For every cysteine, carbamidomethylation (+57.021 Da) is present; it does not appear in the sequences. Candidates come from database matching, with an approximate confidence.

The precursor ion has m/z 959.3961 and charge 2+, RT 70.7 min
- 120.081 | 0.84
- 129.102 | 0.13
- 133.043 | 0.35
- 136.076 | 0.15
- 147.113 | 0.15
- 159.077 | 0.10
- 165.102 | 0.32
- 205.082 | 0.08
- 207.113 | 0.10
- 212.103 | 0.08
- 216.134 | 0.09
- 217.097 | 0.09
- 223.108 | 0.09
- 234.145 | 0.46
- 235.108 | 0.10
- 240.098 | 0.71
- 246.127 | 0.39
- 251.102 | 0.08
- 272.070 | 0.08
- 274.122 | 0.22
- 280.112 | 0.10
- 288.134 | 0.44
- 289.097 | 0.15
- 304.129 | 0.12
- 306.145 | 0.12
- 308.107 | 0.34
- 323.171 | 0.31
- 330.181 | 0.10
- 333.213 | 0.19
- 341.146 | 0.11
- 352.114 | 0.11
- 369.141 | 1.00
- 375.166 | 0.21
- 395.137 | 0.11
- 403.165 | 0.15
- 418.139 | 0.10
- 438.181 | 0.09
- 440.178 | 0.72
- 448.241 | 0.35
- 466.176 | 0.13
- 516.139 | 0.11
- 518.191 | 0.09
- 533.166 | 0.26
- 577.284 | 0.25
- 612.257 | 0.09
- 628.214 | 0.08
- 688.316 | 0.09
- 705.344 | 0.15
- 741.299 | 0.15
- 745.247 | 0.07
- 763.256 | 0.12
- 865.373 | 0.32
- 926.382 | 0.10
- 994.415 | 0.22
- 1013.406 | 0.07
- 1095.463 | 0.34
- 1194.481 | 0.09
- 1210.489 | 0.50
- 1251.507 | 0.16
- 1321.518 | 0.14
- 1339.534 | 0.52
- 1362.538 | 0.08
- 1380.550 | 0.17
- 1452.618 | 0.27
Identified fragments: 147.11 = y1; 234.15 = y2; 333.21 = y3; 448.24 = y4; 577.28 = y5; 705.34 = y6; 865.37 = y7; 994.42 = y8; 1095.46 = y9; 1210.49 = y10; 1339.53 = y11; 1452.62 = y12; 159.08 = b2; 306.15 = b3; 466.18 = b4; 129.10 = y1-H2O; 216.13 = y2-H2O; 688.32 = y6-NH3; 1321.52 = y11-H2O; 288.13 = b3-H2O; 438.18 = a4; 207.11 = int. SF-CO; 217.10 = int. SF-H2O; 235.11 = int. SF; 246.13 = int. CL-CO; 274.12 = int. CL; 280.11 = int. FC-CO; 289.10 = int. CQ; 308.11 = int. FC; 395.14 = int. SFC; 403.17 = int. CLE; 418.14 = int. ECQ; 518.19 = int. CLED; 533.17 = int. CQED; 120.08 = imm F; 133.04 = imm C(cam)
Best match: ASFCLEDTECQEDVSK (secure, 99%)
PTMs: only the fixed ones
Monoisotopic mass: 1916.7768 Da
Matched intensity: 60%
Bonds covered: 14 of 15

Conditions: Sample source (organism): Homo sapiens. Spatial proteomics of human lumbar intervertebral discs from a young and an aged cadaver, sampling 11 locations (outer and inner annulus fibrosus, nucleus pulposus and transition zone) across three disc levels to build a reference proteome and describe age-related changes. Conditions of this sample: material: intervertebral disc; extract: 4M guanidine hydrochloride extract, tryptic peptides; fraction: high pH reversed-phase fraction 2. The protease used was trypsin. MS/MS on Orbitrap Fusion Lumos, fragmentation by HCD.